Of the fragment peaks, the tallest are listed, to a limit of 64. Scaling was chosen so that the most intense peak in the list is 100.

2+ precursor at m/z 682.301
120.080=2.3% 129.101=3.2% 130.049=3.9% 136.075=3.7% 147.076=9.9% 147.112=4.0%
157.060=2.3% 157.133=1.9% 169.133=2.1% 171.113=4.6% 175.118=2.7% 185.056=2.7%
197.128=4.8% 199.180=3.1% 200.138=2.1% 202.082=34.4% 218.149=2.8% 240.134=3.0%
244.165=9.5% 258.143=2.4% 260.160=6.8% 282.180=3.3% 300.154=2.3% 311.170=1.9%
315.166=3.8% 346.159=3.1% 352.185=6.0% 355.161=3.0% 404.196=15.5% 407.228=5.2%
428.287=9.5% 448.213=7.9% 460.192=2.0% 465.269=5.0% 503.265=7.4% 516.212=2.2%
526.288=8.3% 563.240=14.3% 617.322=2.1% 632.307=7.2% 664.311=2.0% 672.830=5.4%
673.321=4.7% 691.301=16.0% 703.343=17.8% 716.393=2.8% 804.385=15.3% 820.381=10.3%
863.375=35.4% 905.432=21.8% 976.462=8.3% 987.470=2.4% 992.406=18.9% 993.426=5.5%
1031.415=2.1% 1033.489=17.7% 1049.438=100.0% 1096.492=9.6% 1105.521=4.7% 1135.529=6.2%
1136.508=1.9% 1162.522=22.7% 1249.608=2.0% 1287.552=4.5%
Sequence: SNIGEC[+57.0215]AEVC[+57.0215]PK
How sure: 99%
Mods: carbamidomethylation on C6 and carbamidomethylation on C10; Molecular formula: C54H90N16O21S2; From protein: Succinate dehydrogenase (APY09_00775, A0A0V8RY08); Location: 214-225; Neutral mass: 1362.587 Da; Stretches of unproven order: S1-N2, G4-E5
Peaks accounted for:
1049.438 → y9
863.375 → y7
202.082 → b2
1162.522 → y10
703.343 → y6
404.196 → y3
244.165 → y2
503.265 → y4
632.307 → y5
171.113 → int. IG
147.112 → y1
315.166 → b3
129.101 → y1-H2O
355.161 → b4-NH3
185.056 → b2-NH3
300.154 → int. IGE
516.212 → y9-H2O^2+

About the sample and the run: Species: Schaalia odontolytica. Conditions of this sample: material: cell wall; medium: brain heart infusion (BHI) broth; time: 24 h growth; extract: mutanolysin-released cell wall proteins. Digestion protease: trypsin. Source instrument: Orbitrap Fusion.